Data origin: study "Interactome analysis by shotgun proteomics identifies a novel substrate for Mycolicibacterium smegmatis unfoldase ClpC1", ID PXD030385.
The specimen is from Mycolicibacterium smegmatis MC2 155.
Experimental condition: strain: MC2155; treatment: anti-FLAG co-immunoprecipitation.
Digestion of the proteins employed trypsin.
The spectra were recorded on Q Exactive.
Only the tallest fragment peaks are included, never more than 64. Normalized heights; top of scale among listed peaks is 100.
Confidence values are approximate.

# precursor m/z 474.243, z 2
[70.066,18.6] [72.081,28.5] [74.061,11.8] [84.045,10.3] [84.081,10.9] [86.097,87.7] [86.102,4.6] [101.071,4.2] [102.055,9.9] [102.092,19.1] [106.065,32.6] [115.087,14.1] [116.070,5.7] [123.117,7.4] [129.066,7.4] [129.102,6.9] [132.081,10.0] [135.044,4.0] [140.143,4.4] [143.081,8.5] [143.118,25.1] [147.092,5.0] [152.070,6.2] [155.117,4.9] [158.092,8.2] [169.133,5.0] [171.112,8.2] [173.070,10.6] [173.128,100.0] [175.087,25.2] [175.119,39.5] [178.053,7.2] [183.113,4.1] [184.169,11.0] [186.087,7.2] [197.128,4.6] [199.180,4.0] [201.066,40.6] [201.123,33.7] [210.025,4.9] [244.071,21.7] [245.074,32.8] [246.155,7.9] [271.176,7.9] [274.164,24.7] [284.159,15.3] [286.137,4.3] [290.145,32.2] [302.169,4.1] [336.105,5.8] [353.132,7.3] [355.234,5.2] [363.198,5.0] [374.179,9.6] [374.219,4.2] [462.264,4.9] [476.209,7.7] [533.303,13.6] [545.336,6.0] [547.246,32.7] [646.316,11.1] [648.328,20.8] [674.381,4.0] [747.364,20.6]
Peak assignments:
  175.119 y1
  290.145 y2
  476.209 y4
  547.246 y5
  646.316 y6
  747.364 y7
  201.123 b2
  302.169 b3
  158.092 y1-NH3
  183.113 b2-H2O
  284.159 b3-H2O
  173.128 a2
  115.087 int(AA-CO)
  143.081 int(AA)
  143.118 int(VA-CO)
  171.112 int(VA)
  72.081 imm V
  74.061 imm T
  86.097 imm L/I
Assignment: SLTVAADDR - 99%
Modifications: none
Molecular formula: C38H66N12O16
Monoisotopic mass: 946.4720 Da
Intensity explained: 51%
Organism: Mycolicibacterium smegmatis
Order not fixed by the main ion series: S1-L2, A6-D7